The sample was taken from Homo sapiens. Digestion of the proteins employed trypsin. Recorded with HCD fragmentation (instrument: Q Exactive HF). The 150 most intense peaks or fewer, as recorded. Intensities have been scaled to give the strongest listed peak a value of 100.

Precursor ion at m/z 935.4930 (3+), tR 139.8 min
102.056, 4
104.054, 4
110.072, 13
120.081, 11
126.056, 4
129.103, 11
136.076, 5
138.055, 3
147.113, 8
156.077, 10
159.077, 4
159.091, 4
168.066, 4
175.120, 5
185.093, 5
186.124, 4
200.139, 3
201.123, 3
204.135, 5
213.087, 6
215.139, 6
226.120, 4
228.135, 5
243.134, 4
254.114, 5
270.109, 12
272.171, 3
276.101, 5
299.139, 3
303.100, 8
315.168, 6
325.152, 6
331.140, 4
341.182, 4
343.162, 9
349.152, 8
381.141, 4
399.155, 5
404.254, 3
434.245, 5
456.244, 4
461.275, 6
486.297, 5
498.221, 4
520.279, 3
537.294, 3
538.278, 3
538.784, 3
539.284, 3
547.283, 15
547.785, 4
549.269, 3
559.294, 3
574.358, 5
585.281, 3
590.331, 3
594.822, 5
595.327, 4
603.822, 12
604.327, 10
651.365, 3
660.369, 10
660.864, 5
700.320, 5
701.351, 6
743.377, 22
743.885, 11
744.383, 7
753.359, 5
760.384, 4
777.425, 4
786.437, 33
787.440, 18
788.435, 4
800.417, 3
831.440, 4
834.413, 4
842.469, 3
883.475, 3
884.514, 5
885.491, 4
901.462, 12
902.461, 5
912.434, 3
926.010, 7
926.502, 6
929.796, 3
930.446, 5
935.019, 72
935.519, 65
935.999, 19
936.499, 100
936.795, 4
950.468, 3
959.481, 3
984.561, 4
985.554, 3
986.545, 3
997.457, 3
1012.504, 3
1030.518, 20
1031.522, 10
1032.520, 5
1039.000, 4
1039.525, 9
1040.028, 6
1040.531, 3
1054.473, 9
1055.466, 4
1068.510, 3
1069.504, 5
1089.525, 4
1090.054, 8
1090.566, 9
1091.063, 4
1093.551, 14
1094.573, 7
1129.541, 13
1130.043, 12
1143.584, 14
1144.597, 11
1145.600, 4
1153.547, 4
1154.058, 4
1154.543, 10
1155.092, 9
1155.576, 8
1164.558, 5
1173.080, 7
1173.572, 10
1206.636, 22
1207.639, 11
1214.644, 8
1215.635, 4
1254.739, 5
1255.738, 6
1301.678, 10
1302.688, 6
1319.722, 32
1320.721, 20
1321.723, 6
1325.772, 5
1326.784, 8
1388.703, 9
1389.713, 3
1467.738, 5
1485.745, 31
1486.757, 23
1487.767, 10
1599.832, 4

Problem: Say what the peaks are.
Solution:
y1	147.113
y2	204.135
y4	404.254
y5	461.275
y6	574.358
y8	786.437
y9	901.462
y10	1030.518
y11	1143.584
y12	1214.644
y13	1301.678
y14	1388.703
y15	1485.745
y15++	743.377
b2++	129.103
b6	777.425
b10	1093.551
b10++	547.283
b11	1206.636
b11++	603.822
b12	1319.722
b12++	660.369
b16++	831.440
y2-H2O	186.124
y10-H2O	1012.504
y15-H2O	1467.738
y18-NH3++	883.475
b6-NH3	760.384
b10-H2O++	538.278
b11-H2O++	594.822
b12-H2O++	651.365
internal SA	159.077
internal PS	185.093
internal SL	201.123
internal DP	213.087
internal LE-CO	215.139
internal LE	243.134
internal GSLG	315.168
internal PSSA	343.162
internal PSSAI	456.244
internal KYDL	520.279
immonium E	102.056
immonium Y	136.076
b10-H2O++ isotope	538.784
b10-H2O++ 2nd isotope	539.284
b10++ isotope	547.785
b11-H2O++ isotope	595.327
b11++ isotope	604.327
y15++ isotope	743.885
y15++ 2nd isotope	744.383
y8 isotope	787.440
y9 isotope	902.461
y10 isotope	1031.522
y10 2nd isotope	1032.520
y11 isotope	1144.597
y11 2nd isotope	1145.600
b11 isotope	1207.639
y13 isotope	1302.688
b12 isotope	1320.721
b12 2nd isotope	1321.723
y14 isotope	1389.713
y15 isotope	1486.757
y15 2nd isotope	1487.767

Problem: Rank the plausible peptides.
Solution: {"KKYDLESASAILPSSAIEDPDLGSLGK": "99%"}

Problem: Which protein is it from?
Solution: Rab11 family-interacting protein 5 (RAB11FIP5, Q9BXF6), residues 201 to 227.

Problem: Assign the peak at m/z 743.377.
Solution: What appears at m/z 743.377 is y15++, namely the last 15 residues (PSSAIEDPDLGSLGK), charge 2+.